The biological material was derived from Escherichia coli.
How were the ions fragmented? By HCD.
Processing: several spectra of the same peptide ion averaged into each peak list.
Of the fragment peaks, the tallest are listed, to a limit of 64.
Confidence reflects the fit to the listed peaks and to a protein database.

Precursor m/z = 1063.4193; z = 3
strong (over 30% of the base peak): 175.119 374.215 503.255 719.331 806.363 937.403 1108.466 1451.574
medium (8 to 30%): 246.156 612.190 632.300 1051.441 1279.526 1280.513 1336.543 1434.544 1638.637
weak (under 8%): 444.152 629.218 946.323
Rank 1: N(deam)ASNDGSEGMLGAGTGMDAN(deam)GGNGNMSSEEQAR
Posterior probability: 65%
Other contenders: NASN(deam)DGSEGMLGAGTGMDAN(deam)GGNGNMSSEEQAR (20%); something else (15%)
The site of the modification is ambiguous.
Interpreted peaks, taking the likeliest candidate: y1 (175.12), y2 (246.16), y3 (374.22), y4 (503.26), b7-H2O (629.22), y5 (632.30), y6 (719.33), y7 (806.36), y8 (937.40), b10-H2O (946.32), y9 (1051.44), y10 (1108.47), y12 (1279.53), y12 isotope (1280.51), y13 (1336.54), y14-NH3 (1434.54), y14 (1451.57)